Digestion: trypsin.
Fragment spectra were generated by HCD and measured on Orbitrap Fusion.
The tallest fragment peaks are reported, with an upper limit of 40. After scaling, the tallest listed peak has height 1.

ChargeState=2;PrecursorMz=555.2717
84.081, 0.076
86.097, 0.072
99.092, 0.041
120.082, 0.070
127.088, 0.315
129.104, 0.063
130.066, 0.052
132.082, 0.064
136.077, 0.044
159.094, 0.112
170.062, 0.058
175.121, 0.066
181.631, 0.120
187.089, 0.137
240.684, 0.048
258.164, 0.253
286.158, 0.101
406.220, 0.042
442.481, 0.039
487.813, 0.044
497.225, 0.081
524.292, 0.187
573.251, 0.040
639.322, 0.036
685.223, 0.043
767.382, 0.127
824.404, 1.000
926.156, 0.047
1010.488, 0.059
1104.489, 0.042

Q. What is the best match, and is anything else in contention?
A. VWGGADTFTR [confident, 99%]

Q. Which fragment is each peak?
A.
* 120.082 = F immonium
* 159.094 = W immonium
* 175.121 = y1
* 258.164 = a2
* 286.158 = b2
* 406.220 = y3-NH3
* 524.292 = y4
* 639.322 = y5
* 767.382 = y7
* 824.404 = y8
* 1010.488 = y9

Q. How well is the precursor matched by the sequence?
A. The deviation from the calculated m/z of 555.2724 is -1.2 ppm.